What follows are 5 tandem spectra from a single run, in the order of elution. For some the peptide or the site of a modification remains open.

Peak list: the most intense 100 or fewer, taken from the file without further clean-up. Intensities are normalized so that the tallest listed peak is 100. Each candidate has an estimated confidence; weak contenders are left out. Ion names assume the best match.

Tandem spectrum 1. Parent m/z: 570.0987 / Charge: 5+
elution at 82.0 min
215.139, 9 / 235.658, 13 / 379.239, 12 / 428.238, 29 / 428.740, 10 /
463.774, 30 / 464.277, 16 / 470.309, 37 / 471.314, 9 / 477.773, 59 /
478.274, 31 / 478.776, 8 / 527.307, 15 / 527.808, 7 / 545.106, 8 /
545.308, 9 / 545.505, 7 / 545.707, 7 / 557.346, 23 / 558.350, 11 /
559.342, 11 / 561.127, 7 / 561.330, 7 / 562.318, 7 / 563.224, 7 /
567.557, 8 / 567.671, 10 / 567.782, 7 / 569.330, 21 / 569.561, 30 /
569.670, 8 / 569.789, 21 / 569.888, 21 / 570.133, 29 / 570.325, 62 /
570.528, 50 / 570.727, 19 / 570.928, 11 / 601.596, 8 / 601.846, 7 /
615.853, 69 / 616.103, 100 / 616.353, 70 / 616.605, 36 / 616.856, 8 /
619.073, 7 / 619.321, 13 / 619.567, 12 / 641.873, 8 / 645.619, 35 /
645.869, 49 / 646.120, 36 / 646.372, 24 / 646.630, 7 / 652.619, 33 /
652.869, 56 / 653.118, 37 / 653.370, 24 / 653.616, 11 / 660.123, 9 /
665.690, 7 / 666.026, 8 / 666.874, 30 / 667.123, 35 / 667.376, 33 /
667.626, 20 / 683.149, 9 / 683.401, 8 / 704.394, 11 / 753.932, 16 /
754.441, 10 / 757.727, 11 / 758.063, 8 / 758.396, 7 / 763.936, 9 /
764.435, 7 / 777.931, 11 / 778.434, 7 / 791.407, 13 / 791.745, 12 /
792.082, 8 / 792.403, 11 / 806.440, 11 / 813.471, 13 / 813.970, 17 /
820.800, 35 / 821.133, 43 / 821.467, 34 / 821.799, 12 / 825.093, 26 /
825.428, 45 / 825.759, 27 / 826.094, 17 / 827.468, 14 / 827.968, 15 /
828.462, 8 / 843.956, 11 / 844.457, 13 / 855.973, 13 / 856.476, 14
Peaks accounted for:
y4	470.309
y4++	235.658
y5 +S	557.346
y17+++	665.690
y19+++ +FE	757.727
y20+++ +T	791.407
y21+++ +T	825.093
y11-H2O++	615.853
y11-NH3++	616.353
y4 isotope	471.314
y5 isotope	558.350
y11-NH3++ isotope	616.856
y17+++ isotope	666.026
y19+++ isotope	758.063
y19+++ 2nd isotope	758.396
y20+++ isotope	791.745
y20+++ 2nd isotope	792.082
y21+++ isotope	825.428
y21+++ 2nd isotope	825.759
y21+++ 3rd isotope	826.094
Proposed peptides:
#1 TGTITTFEHAHNMRVMKFSVSPVVR picked at isotope +1	high

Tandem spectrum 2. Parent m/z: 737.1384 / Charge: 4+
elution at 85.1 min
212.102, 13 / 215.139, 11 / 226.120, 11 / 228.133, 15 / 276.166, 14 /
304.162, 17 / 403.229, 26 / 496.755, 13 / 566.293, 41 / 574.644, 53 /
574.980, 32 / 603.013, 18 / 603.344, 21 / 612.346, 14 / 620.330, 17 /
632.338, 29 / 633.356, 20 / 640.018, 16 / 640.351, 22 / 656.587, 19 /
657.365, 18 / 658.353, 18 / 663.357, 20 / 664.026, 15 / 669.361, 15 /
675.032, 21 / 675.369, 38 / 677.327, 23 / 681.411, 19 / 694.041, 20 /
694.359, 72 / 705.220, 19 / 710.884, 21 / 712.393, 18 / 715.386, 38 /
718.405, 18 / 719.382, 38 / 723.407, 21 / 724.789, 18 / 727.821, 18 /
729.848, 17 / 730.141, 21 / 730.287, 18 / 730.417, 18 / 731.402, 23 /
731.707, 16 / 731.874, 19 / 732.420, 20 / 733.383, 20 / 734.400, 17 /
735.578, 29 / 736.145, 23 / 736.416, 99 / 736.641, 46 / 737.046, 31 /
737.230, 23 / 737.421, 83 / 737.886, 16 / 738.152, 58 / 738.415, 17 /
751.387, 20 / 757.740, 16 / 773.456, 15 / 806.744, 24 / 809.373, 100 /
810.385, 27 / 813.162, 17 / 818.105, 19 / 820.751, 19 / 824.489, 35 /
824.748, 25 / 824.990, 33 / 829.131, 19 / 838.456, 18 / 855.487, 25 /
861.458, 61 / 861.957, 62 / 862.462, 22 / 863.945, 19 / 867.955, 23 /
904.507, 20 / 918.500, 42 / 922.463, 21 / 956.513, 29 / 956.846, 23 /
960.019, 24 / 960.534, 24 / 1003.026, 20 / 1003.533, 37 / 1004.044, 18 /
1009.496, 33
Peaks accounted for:
y2 +ER	304.162
y3 +V	403.229
y4 +Y	566.293
y5 +Q	694.359
y6 +D	809.373
y7 +L	922.463
y8 +S	1009.496
b15++	861.458
b15+++	574.644
b16+++ +I	612.346
b18+++ +TS	675.032
y5-NH3	677.327
b17-NH3++	960.019
b18-H2O++	1003.026
b18-NH3++	1003.533
b15+++ isotope	574.980
b18+++ isotope	675.369
b15++ isotope	861.957
b15++ 2nd isotope	862.462
Proposed peptides:
#1 LAKLLRFQSSHHSTDITSLDQYVER picked at isotope +1	fairly high

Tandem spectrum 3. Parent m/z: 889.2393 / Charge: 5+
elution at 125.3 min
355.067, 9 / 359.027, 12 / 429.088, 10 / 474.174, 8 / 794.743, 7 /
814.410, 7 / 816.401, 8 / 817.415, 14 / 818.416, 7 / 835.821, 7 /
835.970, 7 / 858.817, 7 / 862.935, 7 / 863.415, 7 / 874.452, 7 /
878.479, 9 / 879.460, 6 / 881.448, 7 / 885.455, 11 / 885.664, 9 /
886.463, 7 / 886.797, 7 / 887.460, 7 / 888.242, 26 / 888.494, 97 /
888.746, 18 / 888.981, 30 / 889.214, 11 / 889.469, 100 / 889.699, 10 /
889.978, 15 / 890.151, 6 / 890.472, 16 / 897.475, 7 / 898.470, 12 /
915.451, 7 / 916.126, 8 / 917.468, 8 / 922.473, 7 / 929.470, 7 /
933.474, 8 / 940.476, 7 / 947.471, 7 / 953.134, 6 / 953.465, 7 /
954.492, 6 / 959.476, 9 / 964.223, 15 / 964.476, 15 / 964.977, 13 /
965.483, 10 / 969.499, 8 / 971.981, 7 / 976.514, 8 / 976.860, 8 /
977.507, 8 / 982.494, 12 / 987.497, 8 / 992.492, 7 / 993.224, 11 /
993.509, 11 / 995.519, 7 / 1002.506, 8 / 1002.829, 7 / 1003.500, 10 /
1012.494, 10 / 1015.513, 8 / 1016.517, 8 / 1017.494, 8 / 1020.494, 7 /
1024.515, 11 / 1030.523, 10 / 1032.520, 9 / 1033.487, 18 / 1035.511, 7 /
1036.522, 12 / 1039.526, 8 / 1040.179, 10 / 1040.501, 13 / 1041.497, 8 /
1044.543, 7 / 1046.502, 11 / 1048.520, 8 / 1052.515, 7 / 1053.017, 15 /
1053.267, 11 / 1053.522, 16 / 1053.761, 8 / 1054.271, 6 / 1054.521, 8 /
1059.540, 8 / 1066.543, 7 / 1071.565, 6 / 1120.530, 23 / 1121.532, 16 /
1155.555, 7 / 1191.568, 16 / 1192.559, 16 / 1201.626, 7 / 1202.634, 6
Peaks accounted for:
y7	817.415
y9 +SE	1033.487
y10 +S	1120.530
y11 +A	1191.568
y23+++	881.448
y25+++ +TN	953.134
b4	474.174
b16-NH3++	947.471
y7 isotope	818.416
y25+++ isotope	953.465
y10 isotope	1121.532
Proposed peptides:
#1 AC[+57.0215]NQLGQFLQHRETNLRYLALESMC[+57.0215]TLASSEFSHEAVK picked at isotope +3	low

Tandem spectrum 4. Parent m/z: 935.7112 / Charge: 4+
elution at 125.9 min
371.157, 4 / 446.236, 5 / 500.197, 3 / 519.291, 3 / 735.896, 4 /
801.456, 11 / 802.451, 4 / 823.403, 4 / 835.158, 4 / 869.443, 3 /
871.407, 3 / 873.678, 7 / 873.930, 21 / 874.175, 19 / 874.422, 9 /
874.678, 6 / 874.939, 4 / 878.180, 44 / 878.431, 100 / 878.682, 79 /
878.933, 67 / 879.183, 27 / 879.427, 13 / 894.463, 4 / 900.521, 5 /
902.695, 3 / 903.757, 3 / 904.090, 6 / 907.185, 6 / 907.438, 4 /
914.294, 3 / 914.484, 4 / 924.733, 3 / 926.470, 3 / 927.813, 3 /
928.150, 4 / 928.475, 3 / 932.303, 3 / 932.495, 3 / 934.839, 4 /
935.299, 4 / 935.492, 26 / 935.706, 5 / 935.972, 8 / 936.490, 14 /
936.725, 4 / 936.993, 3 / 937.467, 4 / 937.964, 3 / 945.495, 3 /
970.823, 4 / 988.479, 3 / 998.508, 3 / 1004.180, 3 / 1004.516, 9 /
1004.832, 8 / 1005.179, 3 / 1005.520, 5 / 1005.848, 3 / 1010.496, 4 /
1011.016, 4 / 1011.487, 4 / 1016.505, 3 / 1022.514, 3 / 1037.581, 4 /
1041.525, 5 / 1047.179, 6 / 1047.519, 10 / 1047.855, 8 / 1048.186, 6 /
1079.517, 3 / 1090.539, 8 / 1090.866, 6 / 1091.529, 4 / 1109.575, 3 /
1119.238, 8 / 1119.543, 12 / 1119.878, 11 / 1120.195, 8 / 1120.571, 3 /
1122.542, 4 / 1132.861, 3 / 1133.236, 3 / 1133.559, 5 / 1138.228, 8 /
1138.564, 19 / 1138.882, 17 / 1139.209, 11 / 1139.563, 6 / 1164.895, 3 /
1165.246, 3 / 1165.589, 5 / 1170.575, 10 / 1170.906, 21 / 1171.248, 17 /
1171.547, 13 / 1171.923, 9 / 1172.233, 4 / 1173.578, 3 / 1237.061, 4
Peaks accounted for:
y4	446.236
y8	801.456
y9 +V	900.521
y10 +H	1037.581
y10++	519.291
y14++	735.896
y18++	1010.496
y21+++ +REY	823.403
y24+++ +TLV	927.813
y26+++ +TQ	1004.180
y27+++ +E	1047.179
y29+++ +SE	1119.238
y30+++ +G	1138.228
y31+++ +P	1170.575
y31++++	878.180
b11	1171.547
y31++++ isotope	878.431
y31++++ 2nd isotope	878.682
y31++++ 3rd isotope	878.933
y24+++ isotope	928.150
y26+++ isotope	1004.516
y27+++ isotope	1047.519
y27+++ 2nd isotope	1047.855
y27+++ 3rd isotope	1048.186
y30+++ isotope	1138.564
y31+++ isotope	1170.906
y31+++ 2nd isotope	1171.248
Proposed peptides:
#1 LDPGSEETQTLVREYFSWEGTFQHVGKAVNQGK picked at isotope +2	fairly high

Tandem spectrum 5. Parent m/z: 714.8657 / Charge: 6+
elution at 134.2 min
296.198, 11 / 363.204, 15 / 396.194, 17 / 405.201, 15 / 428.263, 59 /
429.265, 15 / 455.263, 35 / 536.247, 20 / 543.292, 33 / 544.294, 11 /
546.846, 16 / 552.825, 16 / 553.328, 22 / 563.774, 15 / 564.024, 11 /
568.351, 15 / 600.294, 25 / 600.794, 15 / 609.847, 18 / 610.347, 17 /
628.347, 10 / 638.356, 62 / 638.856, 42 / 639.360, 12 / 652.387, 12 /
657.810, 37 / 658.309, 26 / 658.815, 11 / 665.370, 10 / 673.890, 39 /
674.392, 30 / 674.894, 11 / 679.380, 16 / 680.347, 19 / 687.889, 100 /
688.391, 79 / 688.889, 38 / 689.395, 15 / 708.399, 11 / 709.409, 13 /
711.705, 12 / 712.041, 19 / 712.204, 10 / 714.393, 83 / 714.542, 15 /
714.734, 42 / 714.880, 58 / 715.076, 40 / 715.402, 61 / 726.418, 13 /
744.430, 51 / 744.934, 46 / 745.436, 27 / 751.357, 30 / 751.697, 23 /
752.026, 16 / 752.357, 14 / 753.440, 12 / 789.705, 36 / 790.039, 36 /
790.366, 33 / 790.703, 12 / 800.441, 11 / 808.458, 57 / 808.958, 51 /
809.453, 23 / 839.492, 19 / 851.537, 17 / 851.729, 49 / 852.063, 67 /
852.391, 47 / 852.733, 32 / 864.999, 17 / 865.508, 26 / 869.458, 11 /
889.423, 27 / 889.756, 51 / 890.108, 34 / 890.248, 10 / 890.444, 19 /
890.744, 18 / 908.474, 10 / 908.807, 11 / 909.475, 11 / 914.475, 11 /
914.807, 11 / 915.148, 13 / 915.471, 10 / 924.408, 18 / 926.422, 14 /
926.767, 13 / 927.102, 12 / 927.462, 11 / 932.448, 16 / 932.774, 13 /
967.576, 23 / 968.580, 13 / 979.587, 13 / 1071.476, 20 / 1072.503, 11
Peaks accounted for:
y4	428.263
y5 +D	543.292
y6 +H	680.347
y7++ +E	405.201
y8 +D	924.408
y9 +F	1071.476
y9++	536.247
y10++ +K	600.294
y11++ +D	657.810
y18+++	751.357
y19+++ +D	789.705
y20+++ +W	851.729
y21+++ +L	889.423
b4	553.328
b8	967.576
b9++ +H	552.825
b10++ +N	609.847
b11++ +G	638.356
b12++ +V	687.889
b13++ +I	744.430
b14++ +Q	808.458
b15++ +L	864.999
b22+++	914.475
y7-H2O++	396.194
b12-NH3++	679.380
y4 isotope	429.265
y5 isotope	544.294
y10++ isotope	600.794
b10++ isotope	610.347
b11++ isotope	638.856
b11++ 2nd isotope	639.360
y11++ isotope	658.309
y11++ 2nd isotope	658.815
b12++ isotope	688.391
b12++ 2nd isotope	688.889
b12++ 3rd isotope	689.395
b13++ isotope	744.934
b13++ 2nd isotope	745.436
y18+++ isotope	751.697
y18+++ 2nd isotope	752.026
y18+++ 3rd isotope	752.357
y19+++ isotope	790.039
y19+++ 2nd isotope	790.366
y19+++ 3rd isotope	790.703
b14++ isotope	808.958
b14++ 2nd isotope	809.453
y20+++ isotope	852.063
y20+++ 2nd isotope	852.391
y20+++ 3rd isotope	852.733
b15++ isotope	865.508
y21+++ isotope	889.756
b22+++ isotope	914.807
b22+++ 2nd isotope	915.148
b8 isotope	968.580
Proposed peptides:
#1 RPWILTSLHNGVIQLWDYRMC[+57.0215]TLIDKFDEHDGPVR picked at isotope +3	high

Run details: The sample analysed here came from Mus musculus. Sample details: strain: Neuro2a; material: cells; genotype: Pdzd8-V5-TurboID knock-in; treatment: biotin; dose: 50 µM; time: 30 min; medium: DMEM complete; extract: streptavidin-enriched biotinylated peptides. The digesting enzyme was trypsin. Mass spectrometer used: Q Exactive.